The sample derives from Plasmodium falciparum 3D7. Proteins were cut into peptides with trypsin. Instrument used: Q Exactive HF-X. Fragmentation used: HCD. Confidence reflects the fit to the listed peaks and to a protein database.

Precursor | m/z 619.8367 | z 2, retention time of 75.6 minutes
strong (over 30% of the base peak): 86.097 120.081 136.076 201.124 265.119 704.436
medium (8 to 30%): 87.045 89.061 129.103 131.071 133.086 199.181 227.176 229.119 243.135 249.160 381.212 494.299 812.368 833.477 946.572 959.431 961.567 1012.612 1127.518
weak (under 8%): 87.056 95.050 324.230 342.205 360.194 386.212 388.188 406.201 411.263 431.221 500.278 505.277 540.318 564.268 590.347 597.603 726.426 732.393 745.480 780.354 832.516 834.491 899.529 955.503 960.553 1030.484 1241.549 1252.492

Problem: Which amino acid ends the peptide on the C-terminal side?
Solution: Lysine, symbol K.

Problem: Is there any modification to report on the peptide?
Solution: Nope.

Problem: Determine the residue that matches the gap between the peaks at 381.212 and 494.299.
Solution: The gap equals 113.087 and corresponds to leucine or isoleucine (L/I), which has a residue mass of 113.084.

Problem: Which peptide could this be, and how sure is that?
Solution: EYLEPILSFK (prob. 0.98)

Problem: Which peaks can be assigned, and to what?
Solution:
| m/z | ion |
|---|---|
| 86.097 | L/I immonium |
| 136.076 | Y immonium |
| 704.436 | y6+ |
| 120.081 | F immonium |
| 201.124 | int LS |
| 265.119 | a2+ |
| 199.181 | int IL-CO |
| 129.103 | y1-H2O+ |
| 227.176 | int IL |
| 243.135 | int LE |
| 494.299 | y4+ |
| 946.572 | y8+ |
| 381.212 | y3+ |
| 833.477 | y7+ |
| 388.188 | b3-H2O+ |
| 324.230 | int PIL |
| 411.263 | int PILS |
| 590.347 | y5-NH3+ |
| 406.201 | b3+ |

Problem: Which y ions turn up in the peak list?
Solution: y3, y4, y6, y7 and y8.

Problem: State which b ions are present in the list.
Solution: b3.

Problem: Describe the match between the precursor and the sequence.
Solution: The mass error is -0.5 ppm, as the calculated m/z is 619.8370.